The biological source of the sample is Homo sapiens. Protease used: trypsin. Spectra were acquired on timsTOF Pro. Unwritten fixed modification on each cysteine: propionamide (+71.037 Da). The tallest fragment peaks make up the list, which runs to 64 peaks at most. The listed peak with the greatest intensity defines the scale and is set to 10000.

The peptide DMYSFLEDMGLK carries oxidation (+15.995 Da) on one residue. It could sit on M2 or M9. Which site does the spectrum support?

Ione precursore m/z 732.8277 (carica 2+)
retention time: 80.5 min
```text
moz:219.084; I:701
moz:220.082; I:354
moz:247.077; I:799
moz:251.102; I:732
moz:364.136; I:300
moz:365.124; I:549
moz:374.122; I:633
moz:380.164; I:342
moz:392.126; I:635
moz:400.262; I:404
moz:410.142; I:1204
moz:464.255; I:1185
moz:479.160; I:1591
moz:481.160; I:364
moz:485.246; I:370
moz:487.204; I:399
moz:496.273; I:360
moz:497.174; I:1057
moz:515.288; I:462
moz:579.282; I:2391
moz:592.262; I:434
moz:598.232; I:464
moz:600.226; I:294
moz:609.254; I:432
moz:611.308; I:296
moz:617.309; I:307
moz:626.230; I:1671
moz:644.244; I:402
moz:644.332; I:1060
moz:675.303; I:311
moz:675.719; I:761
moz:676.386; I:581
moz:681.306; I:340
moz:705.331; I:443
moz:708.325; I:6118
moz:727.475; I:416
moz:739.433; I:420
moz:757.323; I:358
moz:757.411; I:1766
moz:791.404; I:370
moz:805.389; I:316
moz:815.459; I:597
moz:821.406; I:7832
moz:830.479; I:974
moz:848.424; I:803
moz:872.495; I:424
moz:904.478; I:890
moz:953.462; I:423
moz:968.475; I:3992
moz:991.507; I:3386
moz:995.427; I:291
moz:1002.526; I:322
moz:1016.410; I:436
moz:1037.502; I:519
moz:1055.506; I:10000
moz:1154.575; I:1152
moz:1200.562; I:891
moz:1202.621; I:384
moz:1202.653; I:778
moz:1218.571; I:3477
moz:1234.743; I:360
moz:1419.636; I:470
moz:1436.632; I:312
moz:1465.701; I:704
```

The site of modification is M9; the peptide is DMYSFLEDM[+15.9949]GLK. y6 at 708.325, y7 at 821.406 and y9 at 1055.506 can be explained by M9 but not by M2.

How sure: secure, 99%
Peaks accounted for: 464.255 (y4) | 579.282 (y5) | 708.325 (y6) | 821.406 (y7) | 968.475 (y8) | 1055.506 (y9) | 1218.571 (y10) | 675.303 (y11^2+) | 247.077 (b2) | 410.142 (b3) | 497.174 (b4) | 644.244 (b5) | 757.323 (b6) | 757.411 (y7-CH4SO) | 904.478 (y8-CH4SO) | 991.507 (y9-CH4SO) | 1037.502 (y9-H2O) | 1154.575 (y10-CH4SO) | 1200.562 (y10-H2O) | 392.126 (b3-H2O) | 479.160 (b4-H2O) | 626.230 (b5-H2O) | 251.102 (internal-YS)